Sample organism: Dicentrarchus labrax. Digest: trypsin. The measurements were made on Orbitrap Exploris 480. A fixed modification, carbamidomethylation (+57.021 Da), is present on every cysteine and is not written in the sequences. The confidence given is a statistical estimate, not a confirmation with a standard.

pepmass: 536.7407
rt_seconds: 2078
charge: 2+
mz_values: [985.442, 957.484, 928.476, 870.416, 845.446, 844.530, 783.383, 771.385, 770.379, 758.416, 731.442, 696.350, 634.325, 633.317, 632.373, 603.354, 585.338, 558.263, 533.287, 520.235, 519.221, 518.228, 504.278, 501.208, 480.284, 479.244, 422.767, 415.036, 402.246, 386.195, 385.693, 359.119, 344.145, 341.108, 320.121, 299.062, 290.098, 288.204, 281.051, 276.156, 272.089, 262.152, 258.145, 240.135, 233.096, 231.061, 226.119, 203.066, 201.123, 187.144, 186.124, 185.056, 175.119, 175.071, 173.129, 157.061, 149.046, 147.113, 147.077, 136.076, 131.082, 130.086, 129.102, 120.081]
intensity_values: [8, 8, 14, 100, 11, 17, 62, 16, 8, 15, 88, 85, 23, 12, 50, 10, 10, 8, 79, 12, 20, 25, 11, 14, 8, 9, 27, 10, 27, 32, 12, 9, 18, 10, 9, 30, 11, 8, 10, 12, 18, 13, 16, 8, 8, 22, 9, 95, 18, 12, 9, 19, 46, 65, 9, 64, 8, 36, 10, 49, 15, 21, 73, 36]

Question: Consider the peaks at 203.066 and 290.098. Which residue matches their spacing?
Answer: A difference of 87.032 is observed; it matches serine (S), residue mass 87.032.

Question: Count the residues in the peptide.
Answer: The peptide is 9 residues long.

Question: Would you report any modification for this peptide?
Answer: Modifications to report: none.

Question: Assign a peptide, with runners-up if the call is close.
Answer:
  SDSSYMNIR (0.99)

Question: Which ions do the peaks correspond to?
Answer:
870.416	y7
203.066	b2
696.350	y5
533.287	y4
175.071	a2
783.383	y6
136.076	imm. Y
175.119	y1
402.246	y3
185.056	b2-H2O
272.089	b3-H2O
290.098	b3
359.119	b4-H2O
288.204	y2
985.442	y8

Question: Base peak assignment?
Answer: The peak at m/z 870.416 is assigned to y7, which represents the last 7 residues (SSYMNIR), charge 1+.